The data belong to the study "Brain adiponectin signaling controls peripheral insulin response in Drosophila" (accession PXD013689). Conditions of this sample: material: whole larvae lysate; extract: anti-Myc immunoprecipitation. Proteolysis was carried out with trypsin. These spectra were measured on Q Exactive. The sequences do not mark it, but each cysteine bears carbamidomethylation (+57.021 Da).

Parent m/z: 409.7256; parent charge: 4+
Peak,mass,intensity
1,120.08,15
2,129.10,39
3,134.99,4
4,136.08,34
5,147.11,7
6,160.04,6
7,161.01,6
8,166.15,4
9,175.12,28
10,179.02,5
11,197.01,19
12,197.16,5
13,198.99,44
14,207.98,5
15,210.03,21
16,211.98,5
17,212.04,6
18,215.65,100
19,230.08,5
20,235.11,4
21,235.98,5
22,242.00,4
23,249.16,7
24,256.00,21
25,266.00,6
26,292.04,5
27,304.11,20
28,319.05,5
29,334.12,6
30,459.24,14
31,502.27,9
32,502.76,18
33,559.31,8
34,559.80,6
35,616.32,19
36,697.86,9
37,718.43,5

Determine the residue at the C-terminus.
Arginine, i.e. R.

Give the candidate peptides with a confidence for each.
{"KLYNLSKEDDVRR": "very high"}

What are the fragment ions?
y3++: 215.65
immonium Y: 136.08
y1: 175.12
y10++: 616.32
y8++: 502.76
y7++: 459.24
b4-NH3: 502.27
y11++: 697.86
y9++: 559.31

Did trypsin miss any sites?
3 skipped, after K1, K7 and R12.

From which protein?
Small ribosomal subunit protein eS6 (RpS6, P29327), residues 143 to 155 (shared; other genes: 1).

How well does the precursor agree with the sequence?
Calculated m/z: 409.7258; error: -0.4 ppm.